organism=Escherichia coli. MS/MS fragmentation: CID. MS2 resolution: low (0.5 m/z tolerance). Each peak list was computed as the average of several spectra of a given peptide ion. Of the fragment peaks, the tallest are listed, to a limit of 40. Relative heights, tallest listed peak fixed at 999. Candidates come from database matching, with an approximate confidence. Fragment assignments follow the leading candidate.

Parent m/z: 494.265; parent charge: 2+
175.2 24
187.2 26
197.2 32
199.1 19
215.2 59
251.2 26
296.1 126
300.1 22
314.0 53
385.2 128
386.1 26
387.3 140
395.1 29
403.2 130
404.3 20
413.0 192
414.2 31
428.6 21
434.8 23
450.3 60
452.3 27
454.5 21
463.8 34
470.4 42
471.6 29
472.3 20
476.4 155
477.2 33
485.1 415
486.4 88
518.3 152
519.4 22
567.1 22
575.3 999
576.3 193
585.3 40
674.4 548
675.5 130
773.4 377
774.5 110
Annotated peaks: y1 (175.2), a2 (187.2), b2-H2O (197.2), b2 (215.2), b3-H2O (296.1), y4-H2O (385.2), y4-H2O M+1 (386.1), y8^2 (387.3), y4 (403.2), y4 M+1 (404.3), b5-H2O (452.3), b5 (470.4), precursor-H2O^2 (485.1), y5 (518.3), y5 M+1 (519.4), y6 (575.3), y6 M+1 (576.3), b6 (585.3), y7 (674.4), y7 M+1 (675.5), y8 (773.4), y8 M+1 (774.5)
Possible sequences:
#1 LTVVGDGNGR [very strong, 99%]
Modified residues: none
Elemental formula: C40H70N14O15
Calculated monoisotopic mass: 986.5145 Da
Explained intensity: 81%
Protein's organism: Escherichia coli